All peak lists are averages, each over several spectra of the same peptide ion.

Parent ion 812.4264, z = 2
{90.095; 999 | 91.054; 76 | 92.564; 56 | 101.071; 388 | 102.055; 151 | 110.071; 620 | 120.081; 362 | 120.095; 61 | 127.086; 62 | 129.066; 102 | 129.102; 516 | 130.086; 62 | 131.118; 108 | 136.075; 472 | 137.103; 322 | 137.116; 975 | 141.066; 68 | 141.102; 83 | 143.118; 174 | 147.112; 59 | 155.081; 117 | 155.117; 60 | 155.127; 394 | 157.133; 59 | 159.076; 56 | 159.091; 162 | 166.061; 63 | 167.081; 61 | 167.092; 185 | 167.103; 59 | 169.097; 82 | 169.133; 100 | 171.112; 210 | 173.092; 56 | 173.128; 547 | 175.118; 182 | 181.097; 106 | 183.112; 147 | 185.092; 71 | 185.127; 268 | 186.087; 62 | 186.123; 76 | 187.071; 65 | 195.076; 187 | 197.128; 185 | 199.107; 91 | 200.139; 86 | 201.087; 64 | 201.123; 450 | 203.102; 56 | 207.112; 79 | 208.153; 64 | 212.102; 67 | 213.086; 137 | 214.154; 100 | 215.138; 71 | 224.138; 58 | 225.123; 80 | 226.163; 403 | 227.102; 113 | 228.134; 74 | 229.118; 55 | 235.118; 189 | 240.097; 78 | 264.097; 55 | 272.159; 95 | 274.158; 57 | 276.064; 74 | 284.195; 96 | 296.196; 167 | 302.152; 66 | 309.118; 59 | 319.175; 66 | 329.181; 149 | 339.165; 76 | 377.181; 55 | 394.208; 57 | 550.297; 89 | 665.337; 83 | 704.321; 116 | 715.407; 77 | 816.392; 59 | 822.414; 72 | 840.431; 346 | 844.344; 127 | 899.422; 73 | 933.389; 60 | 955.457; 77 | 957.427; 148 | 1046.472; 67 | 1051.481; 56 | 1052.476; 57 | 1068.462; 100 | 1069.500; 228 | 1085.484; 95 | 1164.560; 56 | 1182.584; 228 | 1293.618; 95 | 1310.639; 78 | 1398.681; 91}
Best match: ISIQLNDGR[Label:13C(6)15N(4)]EFDAK[Label:13C(6)15N(2)]
Posterior probability: 0.99
PTMs: a heavy SILAC label on R9 and a heavy SILAC label on K14
Molecular formula: C57[13C]12H112N14[15N]6O24
Calculated mass: 1622.8383 Da
Intensity explained: 37%
Backbone bonds with an ion: 8 of 13
Stretches of unproven order: I1-S2, G8-D12
Fragment annotation: 155.127 is y1, 226.163 is y2, 840.431 is y7, 955.457 is y8, 1069.500 is y9, 1182.584 is y10, 1310.639 is y11, 201.123 is b2, 1398.681 is b12, 137.116 is y1-H2O, 208.153 is y2-H2O, 822.414 is y7-H2O, 1051.481 is y9-H2O, 1052.476 is y9-NH3, 1293.618 is y11-NH3, 183.112 is b2-H2O, 296.196 is b3-H2O, 173.128 is a2, 329.181 is int SIQ, 339.165 is int DGR[Label:13C(6)15N(4)], 101.071 is imm Q, 102.055 is imm E, 120.081 is imm F

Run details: Organism of origin: Escherichia coli. Precursor fragmentation: HCD.